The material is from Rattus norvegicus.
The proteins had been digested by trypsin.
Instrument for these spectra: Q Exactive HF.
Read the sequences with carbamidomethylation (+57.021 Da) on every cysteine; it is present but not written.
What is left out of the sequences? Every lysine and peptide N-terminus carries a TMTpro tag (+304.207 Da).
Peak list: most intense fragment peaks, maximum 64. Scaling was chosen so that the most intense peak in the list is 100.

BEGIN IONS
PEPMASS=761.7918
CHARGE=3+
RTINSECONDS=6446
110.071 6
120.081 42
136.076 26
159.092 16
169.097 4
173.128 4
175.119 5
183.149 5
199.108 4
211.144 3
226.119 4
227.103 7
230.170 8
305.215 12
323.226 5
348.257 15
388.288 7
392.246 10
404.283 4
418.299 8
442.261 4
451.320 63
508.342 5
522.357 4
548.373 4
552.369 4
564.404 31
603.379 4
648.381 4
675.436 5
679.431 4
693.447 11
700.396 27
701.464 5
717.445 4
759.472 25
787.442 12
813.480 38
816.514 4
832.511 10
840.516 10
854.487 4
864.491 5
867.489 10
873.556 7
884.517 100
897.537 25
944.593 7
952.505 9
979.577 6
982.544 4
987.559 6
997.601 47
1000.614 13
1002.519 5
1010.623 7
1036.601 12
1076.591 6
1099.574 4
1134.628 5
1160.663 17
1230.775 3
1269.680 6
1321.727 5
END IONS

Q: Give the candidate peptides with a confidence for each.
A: SPPNLALYLLGFELK (99%)

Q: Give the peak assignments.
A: 884.517 = b6; 451.320 = y1; 997.601 = b7; 120.081 = imm. F; 813.480 = b5; 564.404 = y2; 700.396 = b4; 136.076 = imm. Y; 897.537 = y5; 1160.663 = b8; 305.215 = cleaved tag; 693.447 = y3; 840.516 = y4; 867.489 = b6-NH3; 392.246 = b1; 1010.623 = y6; 675.436 = y3-H2O

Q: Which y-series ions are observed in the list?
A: y1, y2, y3, y4, y5 and y6.

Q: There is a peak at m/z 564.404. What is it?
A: What appears at m/z 564.404 is y2, namely the last 2 residues (LK), charge 1+.

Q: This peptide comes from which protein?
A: Nucleoporin 205 (Nup205, A0A8I5ZJ67), residues 1039 to 1053.

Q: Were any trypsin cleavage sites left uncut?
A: No missed sites.